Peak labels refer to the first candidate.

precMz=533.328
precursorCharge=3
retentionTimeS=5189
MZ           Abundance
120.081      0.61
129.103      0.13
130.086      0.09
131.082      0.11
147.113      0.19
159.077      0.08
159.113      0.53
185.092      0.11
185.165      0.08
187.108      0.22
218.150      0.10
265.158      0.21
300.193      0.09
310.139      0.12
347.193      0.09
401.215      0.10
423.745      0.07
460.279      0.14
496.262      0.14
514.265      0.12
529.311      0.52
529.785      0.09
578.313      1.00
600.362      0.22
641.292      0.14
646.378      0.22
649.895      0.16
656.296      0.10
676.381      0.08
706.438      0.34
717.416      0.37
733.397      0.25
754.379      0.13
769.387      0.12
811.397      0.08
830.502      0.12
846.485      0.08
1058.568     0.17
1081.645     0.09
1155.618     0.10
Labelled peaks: 147.113 y1 +K, 218.150 y2 +A, 460.279 y4 +EI, 600.362 y12^2+, 649.895 y13^2+ +V, 706.438 y14^2+ +L, 187.108 b2 +SV, 300.193 b3 +L, 129.103 y1-18, 130.086 y1-17, 159.113 a2
Suggested sequence: SVLVSGLRGLGVEIAK [highly likely, 90%]
Modifications: none
Chemical formula: C71H128N20O21
Intensity explained: 28%
Cleavages seen: 6 of 15
Protein match: Ubiquitin-like modifier-activating enzyme 1 (Uba1, Q02053)
Species: Mus musculus
Peptide ends: one end was not made by the enzyme

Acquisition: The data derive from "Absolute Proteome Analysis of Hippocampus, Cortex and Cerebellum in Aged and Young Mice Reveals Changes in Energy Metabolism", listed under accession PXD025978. Source organism: Mus musculus. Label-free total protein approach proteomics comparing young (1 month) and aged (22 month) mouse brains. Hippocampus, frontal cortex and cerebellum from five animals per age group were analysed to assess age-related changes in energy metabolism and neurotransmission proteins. The sample: strain: C57BL/10J; extract: SDS lysate, MED FASP LysC and trypsin digest. Digest: trypsin. The measurements used Q Exactive HF as the mass spectrometer and HCD for fragmentation.